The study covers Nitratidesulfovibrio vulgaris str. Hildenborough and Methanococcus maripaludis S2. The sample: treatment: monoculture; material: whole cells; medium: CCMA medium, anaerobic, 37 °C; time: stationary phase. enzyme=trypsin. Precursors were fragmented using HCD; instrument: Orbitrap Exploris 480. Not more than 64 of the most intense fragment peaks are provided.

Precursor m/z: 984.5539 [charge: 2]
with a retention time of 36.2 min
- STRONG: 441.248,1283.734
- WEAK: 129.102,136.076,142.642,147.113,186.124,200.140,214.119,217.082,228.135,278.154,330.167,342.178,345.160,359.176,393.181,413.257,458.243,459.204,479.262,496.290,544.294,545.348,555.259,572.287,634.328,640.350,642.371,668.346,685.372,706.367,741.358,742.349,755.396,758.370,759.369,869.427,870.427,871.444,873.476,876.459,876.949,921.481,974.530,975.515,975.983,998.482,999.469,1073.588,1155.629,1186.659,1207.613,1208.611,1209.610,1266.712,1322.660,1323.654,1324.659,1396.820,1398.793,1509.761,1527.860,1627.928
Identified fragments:
ion	m/z
y1 +K	147.113
y4 +EIR	545.348
y7 +NVD	873.476
y8 +T	974.530
y9 +V	1073.588
y11 +PL	1283.734
y11²⁺	642.371
y12 +I	1396.820
y13 +M	1527.860
b2 +NI	228.135
b3 +N	342.178
b4 +V	441.248
b5 +M	572.287
b6 +I	685.372
y1-H2O	129.102
y11-NH3	1266.712
b5-NH3	555.259
b6-NH3	668.346
a2	200.140
a5	544.294
int. NV-CO	186.124
int. NV	214.119
int. NVM	345.160
int. INVM	458.243
Top candidate: NINVMIPLVTNVDEIRK
Confidence: 99%
Mods: none | Molecular formula: C86H150N24O26S | From protein: Phosphoenolpyruvate synthase (ppsA, Q6LY97) | Taxon: Methanococcus maripaludis
Looks chimeric with: TDLEGKNPLEYALQDMK, charge 2, m/z 982.99; its peaks: b2 217.082, y2 278.154, b3 330.167, y3 393.181, y5 634.328, b7 758.370, y10 1207.613